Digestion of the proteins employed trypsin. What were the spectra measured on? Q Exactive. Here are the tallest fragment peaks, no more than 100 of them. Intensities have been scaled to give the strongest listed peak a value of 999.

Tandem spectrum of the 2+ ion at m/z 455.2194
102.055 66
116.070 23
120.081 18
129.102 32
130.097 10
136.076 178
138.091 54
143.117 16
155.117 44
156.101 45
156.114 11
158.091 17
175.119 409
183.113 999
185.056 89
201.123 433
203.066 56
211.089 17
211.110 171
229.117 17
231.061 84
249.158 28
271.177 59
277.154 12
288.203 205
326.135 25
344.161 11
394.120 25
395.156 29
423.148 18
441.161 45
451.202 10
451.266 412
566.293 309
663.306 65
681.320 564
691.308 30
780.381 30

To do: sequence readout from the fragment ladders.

The precursor has m/z 455.2194 and charge 2+, which gives a neutral mass of 908.424 Da.

Stepping through the y ions from the C-terminus, beginning from water plus a proton (19.018):
y1 175.119: +156.101 = R
y2 288.203: +113.084 = L/I
y3 451.266: +163.063 = Y
y4 566.293: +115.027 = D
y5 681.320: +115.027 = D
y6 780.381: +99.061 = V
The last y ion falls 129.05 short of MH+, which corresponds to E

Matched peptide: EVDDYIR. Calculated mass: 908.424 Da. Note that the steps do not separate L from I.

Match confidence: 99%
Fragment annotation: 102.055 = a1; 136.076 = Y immonium; 158.091 = y1-NH3; 175.119 = y1; 201.123 = a2; 203.066 = internal DD-CO; 211.110 = b2-H2O; 229.117 = b2; 231.061 = internal DD; 249.158 = internal YI-CO; 271.177 = y2-NH3; 277.154 = internal YI; 288.203 = y2; 326.135 = b3-H2O; 441.161 = b4-H2O; 451.266 = y3; 566.293 = y4; 663.306 = y5-H2O; 681.320 = y5; 780.381 = y6